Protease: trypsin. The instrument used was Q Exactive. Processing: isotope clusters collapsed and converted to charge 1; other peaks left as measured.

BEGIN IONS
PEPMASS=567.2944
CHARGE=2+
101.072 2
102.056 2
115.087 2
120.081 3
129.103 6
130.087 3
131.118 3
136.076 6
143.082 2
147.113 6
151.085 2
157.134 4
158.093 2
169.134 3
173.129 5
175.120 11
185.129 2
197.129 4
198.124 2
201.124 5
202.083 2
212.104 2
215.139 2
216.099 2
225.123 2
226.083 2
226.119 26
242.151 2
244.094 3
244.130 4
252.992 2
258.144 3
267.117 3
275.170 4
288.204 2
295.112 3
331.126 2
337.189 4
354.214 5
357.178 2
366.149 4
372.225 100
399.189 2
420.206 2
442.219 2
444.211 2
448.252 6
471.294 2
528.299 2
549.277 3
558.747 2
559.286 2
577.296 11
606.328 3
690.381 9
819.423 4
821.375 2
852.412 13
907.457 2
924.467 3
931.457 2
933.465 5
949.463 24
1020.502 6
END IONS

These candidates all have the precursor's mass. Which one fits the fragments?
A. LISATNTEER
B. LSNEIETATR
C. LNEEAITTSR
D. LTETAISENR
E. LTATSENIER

Candidate B. Matched b and y ions stand at 2 for A, 9 for B, 3 for C, 3 for D and 3 for E.

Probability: 0.99
Peak identities: 175.120 y1; 448.252 y4; 577.296 y5; 690.381 y6; 819.423 y7; 933.465 y8; 1020.502 y9; 201.124 b2; 444.211 b4; 158.093 y1-NH3; 559.286 y5-H2O; 173.129 a2; 102.056 imm(E)